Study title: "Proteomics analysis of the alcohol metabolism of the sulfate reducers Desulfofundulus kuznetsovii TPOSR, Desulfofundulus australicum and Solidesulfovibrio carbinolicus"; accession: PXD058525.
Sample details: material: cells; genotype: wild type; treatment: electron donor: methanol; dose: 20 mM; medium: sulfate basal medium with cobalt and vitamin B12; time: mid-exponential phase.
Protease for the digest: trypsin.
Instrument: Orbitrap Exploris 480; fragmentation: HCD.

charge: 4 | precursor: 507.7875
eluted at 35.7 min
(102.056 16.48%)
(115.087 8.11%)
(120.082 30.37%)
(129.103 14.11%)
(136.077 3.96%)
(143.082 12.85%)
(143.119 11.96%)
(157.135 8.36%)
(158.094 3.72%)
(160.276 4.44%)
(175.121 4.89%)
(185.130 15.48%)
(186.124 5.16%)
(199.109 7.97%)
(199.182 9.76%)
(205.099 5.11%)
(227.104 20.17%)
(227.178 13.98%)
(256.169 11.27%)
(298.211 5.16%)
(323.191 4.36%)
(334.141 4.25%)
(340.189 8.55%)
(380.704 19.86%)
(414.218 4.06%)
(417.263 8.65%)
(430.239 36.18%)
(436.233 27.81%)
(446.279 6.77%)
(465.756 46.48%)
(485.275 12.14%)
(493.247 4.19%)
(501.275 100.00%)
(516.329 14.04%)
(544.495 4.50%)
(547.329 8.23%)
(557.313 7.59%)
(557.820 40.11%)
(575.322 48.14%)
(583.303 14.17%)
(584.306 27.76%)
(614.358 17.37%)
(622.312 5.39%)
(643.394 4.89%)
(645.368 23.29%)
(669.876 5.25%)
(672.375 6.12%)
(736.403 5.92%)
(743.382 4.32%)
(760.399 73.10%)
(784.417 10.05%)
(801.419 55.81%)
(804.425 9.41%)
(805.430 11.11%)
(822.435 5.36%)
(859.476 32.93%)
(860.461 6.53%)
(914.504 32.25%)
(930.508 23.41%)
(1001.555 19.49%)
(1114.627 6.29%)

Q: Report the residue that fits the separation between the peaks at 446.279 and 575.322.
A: The gap comes to 129.043. The residue that fits is glutamate (E), residue mass 129.043.

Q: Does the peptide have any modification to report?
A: No modifications to list.

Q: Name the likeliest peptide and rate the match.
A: KIGFEPELLAAVDEVNKR 99%

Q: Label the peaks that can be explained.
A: imm. E = 102.056, int. AA-CO = 115.087, imm. F = 120.082, int. AA = 143.082, int. LA-CO = 157.135, y1-NH3 = 158.094, y1 = 175.121, int. LA = 185.130, int. EP-CO = 199.109, int. LL-CO = 199.182, int. GF = 205.099, int. EP = 227.104, int. LL = 227.178, int. LAA = 256.169, y5²⁺ = 323.191, int. GFE = 334.141, int. PEL = 340.189, y6²⁺ = 380.704, y3 = 417.263, y7²⁺ = 430.239, b4 = 446.279, y8²⁺ = 465.756, y13³⁺ = 485.275, y9²⁺ = 501.275, y4 = 516.329, a5 = 547.329, b5-H2O = 557.313, y10²⁺ = 557.820, b5 = 575.322, y11²⁺ = 614.358, y5 = 645.368, y12-H2O²⁺ = 669.876, b6 = 672.375, y6 = 760.399, b7 = 801.419, y7 = 859.476, b8 = 914.504, y8 = 930.508, y10 = 1114.627

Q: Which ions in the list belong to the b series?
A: b4, b5, b6, b7 and b8.